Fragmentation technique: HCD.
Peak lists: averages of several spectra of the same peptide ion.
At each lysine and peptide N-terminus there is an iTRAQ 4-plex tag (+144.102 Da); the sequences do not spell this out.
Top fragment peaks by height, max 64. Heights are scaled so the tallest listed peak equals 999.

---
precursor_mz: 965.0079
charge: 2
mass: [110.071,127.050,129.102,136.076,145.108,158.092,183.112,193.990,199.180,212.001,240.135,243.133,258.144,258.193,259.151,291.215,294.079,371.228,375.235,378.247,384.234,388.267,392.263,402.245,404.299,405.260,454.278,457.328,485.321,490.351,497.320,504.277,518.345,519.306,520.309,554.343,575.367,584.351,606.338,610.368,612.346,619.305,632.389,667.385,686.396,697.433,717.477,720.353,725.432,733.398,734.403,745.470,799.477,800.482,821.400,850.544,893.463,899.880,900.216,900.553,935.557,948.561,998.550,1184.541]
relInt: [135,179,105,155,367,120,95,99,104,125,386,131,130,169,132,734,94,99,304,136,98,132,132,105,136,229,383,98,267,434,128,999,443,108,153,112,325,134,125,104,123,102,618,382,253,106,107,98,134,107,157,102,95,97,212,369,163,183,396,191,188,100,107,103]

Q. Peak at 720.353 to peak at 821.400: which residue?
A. Gap: 101.047 | Match: threonine (T) | Residue mass: 101.048

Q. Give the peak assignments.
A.
ion	m/z
y3	375.235
y4	504.277
y5	619.305
y6	720.353
y7	821.400
y10	1184.541
b1	258.193
b2	405.260
b3	518.345
b4	575.367
b5	632.389
b6	745.470
y1-NH3	158.092
a3	490.351
a6	717.477
GLS-H2O internal	240.135
GLS internal	258.144
whole tag	145.108

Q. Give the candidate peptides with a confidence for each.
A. LFIGGLSFETTDESLR
Reliability: secure, 99%

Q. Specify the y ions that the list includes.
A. y3, y4, y5, y6, y7 and y10.

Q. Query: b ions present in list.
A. b1, b2, b3, b4, b5 and b6.

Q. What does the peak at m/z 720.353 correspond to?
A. m/z 720.353 is due to y6, that is, the last 6 residues (TDESLR), charge 1+.